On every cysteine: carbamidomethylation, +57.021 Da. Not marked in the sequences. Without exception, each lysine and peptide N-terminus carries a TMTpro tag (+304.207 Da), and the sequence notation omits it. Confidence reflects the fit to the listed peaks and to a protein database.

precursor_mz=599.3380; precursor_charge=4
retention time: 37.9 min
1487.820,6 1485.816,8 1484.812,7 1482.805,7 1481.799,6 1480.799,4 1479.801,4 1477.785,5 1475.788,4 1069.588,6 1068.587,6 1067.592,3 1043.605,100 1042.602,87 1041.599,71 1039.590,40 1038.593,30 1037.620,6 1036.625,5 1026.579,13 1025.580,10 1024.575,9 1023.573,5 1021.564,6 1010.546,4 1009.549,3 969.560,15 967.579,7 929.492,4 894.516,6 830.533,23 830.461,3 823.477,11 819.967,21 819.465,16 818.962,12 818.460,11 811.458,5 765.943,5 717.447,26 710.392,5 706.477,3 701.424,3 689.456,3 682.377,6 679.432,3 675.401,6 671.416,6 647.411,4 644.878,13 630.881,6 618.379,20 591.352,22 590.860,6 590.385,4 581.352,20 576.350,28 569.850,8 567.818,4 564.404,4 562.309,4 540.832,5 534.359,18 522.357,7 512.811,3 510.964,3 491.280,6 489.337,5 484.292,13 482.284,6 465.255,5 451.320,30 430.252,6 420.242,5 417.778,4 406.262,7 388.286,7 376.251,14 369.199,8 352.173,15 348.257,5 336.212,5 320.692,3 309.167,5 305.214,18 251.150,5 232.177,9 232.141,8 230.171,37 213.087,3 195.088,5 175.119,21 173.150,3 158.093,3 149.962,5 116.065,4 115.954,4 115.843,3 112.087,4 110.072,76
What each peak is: y1 = 451.320 | b1 = 420.242 | b3 = 967.579 | b3^2+ = 484.292 | b4^2+ = 540.832 | b5^2+ = 576.350 | b6^2+ = 644.878 | b6^3+ = 430.252 | b7^2+ = 701.424 | b8^2+ = 765.943 | b8^3+ = 510.964 | b9^2+ = 830.461 | y2-CH4SO = 534.359 | y3-CH4SO = 671.416 | imm. H = 110.072 | cleaved tag = 305.214
Assignment: DKDLAHIEEHM[Oxidation]K, probability 0.99
Mods: oxidation on M11
Calculated mass: 2393.3195 Da
Matched intensity: 20%
Bonds covered: 9 of 11
Order not fixed by the main ion series: K2-D3, H10-M11

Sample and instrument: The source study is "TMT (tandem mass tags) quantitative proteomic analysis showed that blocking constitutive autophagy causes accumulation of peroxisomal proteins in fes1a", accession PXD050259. Sample species: Arabidopsis thaliana. Cleaved with trypsin. Precursors were fragmented using HCD; instrument: Q Exactive HF.